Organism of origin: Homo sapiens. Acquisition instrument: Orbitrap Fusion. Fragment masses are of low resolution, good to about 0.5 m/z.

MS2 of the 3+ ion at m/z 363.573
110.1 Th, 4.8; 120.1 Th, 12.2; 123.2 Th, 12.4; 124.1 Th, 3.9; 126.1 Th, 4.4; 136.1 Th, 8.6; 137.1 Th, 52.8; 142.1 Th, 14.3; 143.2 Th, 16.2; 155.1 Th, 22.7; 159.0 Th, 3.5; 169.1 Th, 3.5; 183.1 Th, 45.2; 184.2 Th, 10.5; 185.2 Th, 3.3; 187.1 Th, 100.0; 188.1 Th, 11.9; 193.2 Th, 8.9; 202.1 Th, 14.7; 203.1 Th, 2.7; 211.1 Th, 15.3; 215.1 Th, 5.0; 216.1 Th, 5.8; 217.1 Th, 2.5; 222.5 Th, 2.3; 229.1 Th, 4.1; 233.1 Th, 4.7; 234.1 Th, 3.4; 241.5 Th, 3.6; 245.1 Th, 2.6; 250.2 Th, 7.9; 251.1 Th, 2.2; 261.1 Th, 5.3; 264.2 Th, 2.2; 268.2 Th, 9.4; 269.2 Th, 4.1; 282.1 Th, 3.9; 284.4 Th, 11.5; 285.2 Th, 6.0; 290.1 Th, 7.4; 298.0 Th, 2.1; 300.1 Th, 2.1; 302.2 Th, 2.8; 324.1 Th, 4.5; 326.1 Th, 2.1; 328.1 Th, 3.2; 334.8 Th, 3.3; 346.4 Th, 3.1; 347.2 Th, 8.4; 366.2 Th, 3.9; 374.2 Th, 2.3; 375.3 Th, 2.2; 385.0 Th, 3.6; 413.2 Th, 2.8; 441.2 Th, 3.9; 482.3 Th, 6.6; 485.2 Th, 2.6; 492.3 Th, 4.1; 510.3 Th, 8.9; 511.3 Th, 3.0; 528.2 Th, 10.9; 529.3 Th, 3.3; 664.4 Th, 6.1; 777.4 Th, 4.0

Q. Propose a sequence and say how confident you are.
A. TIPIK[Label:13C(6)15N(2)]YPLK[Label:13C(6)15N(2)]
Confidence: firm

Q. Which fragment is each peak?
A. 187.1 a2, 137.1 y1-H2O, 183.1 y3^2+, 155.1 y1, 528.2 y4, 268.2 y2, 136.1 Y immonium, 347.2 y3-H2O, 664.4 y5, 215.1 b2, 777.4 y6, 529.3 y4 iso1